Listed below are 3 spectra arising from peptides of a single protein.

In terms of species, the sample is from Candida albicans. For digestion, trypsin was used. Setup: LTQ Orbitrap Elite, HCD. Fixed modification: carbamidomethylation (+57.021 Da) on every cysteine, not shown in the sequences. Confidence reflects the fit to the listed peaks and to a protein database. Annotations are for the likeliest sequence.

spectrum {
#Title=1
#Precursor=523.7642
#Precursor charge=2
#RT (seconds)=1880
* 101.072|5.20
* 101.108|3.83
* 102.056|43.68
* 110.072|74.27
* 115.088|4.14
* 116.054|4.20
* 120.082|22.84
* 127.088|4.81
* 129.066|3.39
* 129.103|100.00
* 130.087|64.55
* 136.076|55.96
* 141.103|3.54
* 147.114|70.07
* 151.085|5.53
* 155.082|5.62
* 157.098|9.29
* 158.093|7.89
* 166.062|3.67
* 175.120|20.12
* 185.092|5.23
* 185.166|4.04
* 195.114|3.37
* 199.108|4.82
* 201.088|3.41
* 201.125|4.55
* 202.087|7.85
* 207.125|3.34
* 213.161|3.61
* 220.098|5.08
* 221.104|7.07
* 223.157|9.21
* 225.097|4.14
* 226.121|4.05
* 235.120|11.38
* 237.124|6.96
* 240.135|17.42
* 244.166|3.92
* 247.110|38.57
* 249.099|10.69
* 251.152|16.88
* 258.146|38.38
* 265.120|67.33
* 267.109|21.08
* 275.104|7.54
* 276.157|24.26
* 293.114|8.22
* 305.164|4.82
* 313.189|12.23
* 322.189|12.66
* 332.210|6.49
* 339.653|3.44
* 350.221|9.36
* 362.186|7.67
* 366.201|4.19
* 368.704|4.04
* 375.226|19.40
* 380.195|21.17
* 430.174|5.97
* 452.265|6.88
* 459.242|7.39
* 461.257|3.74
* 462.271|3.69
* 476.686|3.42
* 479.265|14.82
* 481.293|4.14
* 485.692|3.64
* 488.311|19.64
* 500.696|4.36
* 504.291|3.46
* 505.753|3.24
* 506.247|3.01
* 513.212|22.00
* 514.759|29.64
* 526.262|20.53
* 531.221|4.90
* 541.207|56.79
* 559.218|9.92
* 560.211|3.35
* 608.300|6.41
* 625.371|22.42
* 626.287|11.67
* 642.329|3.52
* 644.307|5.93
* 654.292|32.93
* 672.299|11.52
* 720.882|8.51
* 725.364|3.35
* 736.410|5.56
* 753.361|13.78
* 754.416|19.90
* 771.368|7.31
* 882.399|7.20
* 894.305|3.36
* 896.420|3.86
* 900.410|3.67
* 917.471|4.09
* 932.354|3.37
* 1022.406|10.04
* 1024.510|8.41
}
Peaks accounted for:
147.114,y1 +K
276.157,y2 +E
375.226,y3 +V
488.311,y4 +L
625.371,y5 +H
313.189,y5^2+
754.416,y6 +E
917.471,y7 +Y
459.242,y7^2+
293.114,b2 +EY
559.218,b4 +EH
672.299,b5 +L
771.368,b6 +V
900.410,b7 +E
129.103,y1-H2O
130.087,y1-NH3
258.146,y2-H2O
736.410,y6-H2O
368.704,y6-H2O^2+
275.104,b2-H2O
541.207,b4-H2O
654.292,b5-H2O
753.361,b6-H2O
882.399,b7-H2O
102.056,a1
265.120,a2
531.221,a4
644.307,a5
514.759,parent-H2O^2+
185.166,internal LV-CO
213.161,internal LV
223.157,internal HL-CO
249.099,internal EH-H2O
251.152,internal HL
267.109,internal EH
350.221,internal HLV
362.186,internal EHL-H2O
380.195,internal EHL
430.174,internal YEH
479.265,internal EHLV
101.108,immonium K
110.072,immonium H
136.076,immonium Y
Leading candidate: EYEHLVEK
Probability: 0.99
Could also be: nothing close

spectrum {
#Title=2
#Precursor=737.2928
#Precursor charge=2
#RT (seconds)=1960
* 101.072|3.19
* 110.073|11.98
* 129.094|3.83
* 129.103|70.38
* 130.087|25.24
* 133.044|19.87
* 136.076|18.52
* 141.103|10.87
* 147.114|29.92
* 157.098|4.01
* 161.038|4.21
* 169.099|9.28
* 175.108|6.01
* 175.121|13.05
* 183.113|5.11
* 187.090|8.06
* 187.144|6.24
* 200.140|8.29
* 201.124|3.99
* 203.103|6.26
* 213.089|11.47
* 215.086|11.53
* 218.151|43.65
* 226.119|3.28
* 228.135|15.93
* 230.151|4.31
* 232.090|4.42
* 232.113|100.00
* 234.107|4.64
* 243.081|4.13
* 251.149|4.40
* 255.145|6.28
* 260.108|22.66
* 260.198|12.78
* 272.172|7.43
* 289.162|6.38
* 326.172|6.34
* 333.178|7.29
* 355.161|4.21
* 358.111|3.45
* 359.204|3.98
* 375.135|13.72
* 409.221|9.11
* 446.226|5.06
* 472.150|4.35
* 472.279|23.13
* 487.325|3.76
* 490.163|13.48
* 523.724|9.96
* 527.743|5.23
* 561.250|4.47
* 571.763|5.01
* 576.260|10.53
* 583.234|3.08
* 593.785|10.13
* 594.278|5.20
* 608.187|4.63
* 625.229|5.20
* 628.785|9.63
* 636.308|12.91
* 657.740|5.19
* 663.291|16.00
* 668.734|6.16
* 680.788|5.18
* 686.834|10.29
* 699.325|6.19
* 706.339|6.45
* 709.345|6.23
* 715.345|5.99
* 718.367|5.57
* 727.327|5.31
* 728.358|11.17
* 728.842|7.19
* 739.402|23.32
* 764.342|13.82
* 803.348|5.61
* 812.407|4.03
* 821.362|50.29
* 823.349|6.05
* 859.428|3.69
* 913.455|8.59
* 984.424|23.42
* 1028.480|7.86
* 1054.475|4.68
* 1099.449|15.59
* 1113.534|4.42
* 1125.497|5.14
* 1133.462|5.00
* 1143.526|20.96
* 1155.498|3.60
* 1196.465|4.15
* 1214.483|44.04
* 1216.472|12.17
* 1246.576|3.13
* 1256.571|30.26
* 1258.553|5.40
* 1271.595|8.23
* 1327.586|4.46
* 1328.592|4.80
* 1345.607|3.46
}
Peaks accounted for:
175.121,y1 +R
272.172,y2 +P
359.204,y3 +S
576.260,y5 +GC
663.291,y6 +S
764.342,y7 +T
821.362,y8 +G
984.424,y9 +Y
1099.449,y10 +D
1214.483,y11 +D
260.108,b2 +CV
375.135,b3 +D
490.163,b4 +D
255.145,y2-NH3
803.348,y8-H2O
1196.465,y11-H2O
472.150,b4-H2O
133.044,a1
232.113,a2
136.076,immonium Y
Leading candidate: CVDDYGTSGCSPR
Probability: 0.99
Could also be: nothing close

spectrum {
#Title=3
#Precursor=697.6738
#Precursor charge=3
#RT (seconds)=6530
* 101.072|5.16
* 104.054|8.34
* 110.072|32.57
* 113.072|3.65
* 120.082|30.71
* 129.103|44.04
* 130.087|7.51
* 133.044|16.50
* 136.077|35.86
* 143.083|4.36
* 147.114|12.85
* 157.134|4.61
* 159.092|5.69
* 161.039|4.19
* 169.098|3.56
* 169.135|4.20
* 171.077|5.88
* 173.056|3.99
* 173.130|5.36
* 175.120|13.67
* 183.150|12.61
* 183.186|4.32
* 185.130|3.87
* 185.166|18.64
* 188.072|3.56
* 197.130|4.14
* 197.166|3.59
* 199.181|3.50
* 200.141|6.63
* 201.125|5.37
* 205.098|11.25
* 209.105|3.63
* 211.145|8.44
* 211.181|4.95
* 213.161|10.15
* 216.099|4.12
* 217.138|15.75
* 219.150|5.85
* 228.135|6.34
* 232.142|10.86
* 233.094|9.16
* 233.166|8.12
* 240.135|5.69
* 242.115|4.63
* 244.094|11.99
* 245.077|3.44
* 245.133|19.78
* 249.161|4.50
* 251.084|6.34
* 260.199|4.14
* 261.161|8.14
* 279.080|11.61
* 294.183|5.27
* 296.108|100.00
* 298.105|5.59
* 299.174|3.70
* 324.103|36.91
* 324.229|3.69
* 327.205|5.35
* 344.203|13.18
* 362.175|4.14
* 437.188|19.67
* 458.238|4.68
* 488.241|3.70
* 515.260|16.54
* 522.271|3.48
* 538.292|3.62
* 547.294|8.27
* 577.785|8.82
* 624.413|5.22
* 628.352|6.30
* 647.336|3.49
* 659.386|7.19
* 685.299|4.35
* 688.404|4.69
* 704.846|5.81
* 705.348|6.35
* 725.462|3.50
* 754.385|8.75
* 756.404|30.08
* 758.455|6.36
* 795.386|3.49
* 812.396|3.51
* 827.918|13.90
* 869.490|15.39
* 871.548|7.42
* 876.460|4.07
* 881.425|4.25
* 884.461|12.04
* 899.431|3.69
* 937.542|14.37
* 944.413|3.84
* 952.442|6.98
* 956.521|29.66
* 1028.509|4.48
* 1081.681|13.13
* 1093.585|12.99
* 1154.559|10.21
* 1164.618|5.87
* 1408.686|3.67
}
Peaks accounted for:
175.120,y1 +R
232.142,y2 +G
458.238,y4 +PE
515.260,y5 +G
756.404,y8 +GAL
869.490,y9 +I
956.521,y10 +S
1093.585,y11 +H
547.294,y11^2+
1164.618,y12 +A
647.336,y13^2+ +E
1408.686,y14 +D
704.846,y14^2+
754.385,y15^2+ +V
827.918,y16^2+ +F
884.461,y17^2+ +L
324.103,b2 +CY
437.188,b3 +L
538.292,y11-H2O^2+
133.044,a1
296.108,a2
157.134,internal AL-CO
173.130,internal SI-CO
185.130,internal AL
201.125,internal SI
209.105,internal AH
233.166,internal LF-CO
245.077,internal DE
261.161,internal LF
299.174,internal GALG
362.175,internal FVD
110.072,immonium H
120.082,immonium F
136.077,immonium Y
705.348,y14^2+ isotope
Leading candidate: CYLFVDEAHSIGALGPEGR
Probability: 0.99
Could also be: nothing close

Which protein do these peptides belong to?
serine C-palmitoyltransferase (LCB2, Q5AKV0).

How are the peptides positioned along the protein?
EYEHLVEK (97-104), CVDDYGTSGCSPR (189-201), CYLFVDEAHSIGALGPEGR (333-351).

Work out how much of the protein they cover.
They account for 40 of the protein's 569 residues (7%).